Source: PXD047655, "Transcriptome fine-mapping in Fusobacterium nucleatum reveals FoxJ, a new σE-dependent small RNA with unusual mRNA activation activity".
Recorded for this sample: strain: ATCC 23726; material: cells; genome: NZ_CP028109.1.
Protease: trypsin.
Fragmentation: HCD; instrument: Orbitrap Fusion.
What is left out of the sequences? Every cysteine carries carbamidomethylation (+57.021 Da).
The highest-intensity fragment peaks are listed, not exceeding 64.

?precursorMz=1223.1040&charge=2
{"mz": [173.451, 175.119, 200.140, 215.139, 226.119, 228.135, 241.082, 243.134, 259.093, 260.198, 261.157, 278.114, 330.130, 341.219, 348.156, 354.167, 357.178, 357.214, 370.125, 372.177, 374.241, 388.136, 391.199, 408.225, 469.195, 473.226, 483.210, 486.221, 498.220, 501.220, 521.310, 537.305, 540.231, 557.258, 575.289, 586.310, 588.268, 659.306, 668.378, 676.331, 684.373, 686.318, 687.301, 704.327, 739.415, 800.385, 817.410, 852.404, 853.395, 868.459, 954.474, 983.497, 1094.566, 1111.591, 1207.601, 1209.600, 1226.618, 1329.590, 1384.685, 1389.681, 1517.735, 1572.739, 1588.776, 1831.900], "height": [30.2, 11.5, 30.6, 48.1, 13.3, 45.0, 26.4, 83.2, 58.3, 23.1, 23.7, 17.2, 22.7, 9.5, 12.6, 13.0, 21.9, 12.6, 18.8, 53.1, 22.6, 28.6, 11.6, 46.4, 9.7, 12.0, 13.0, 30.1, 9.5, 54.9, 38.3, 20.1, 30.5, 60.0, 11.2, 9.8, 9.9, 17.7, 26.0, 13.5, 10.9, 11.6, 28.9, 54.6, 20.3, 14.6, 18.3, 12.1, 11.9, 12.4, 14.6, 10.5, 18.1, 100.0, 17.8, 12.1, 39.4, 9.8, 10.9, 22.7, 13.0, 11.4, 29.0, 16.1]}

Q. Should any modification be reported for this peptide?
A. Yes, report deamidation on N12.

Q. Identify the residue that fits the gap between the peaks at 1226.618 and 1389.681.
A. The gap amounts to 163.063; the matching residue is tyrosine (Y) at residue mass 163.063.

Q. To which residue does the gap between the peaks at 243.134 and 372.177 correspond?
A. Spacing 129.043 -> glutamate (E), residue mass 129.043.

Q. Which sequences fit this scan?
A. IEEELGSVAQYN[+0.9840]GRDVFYNIK (confidence 0.99)

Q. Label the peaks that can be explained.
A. 215.139 [a2+]; 243.134 [b2+]; 260.198 [y2+]; 354.167 [b3-H2O+]; 357.214 [y3-NH3+]; 370.125 [int. EEE-H2O]; 372.177 [b3+]; 374.241 [y3+]; 388.136 [int. EEE]; 391.199 [int. YNI]; 473.226 [a4+]; 483.210 [b4-H2O+]; 501.220 [b4+]; 537.305 [y4+]; 684.373 [y5+]; 1094.566 [y9-NH3+]; 1111.591 [y9+]; 1209.600 [y10-NH3+]; 1226.618 [y10+]; 1389.681 [y11+]; 1517.735 [y12+]; 1588.776 [y13+]; 1831.900 [y16+]

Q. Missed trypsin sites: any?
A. The count is 1, after R14.

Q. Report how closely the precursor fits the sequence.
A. The calculated value is m/z 1223.1003, and the resulting error is +3.1 ppm.

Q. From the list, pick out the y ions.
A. y2, y3, y4, y5, y9, y10, y11, y12, y13 and y16.

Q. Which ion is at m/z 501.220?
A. The ion b4+ gives the peak at m/z 501.220; it corresponds to the first 4 residues (IEEE), charge 1+.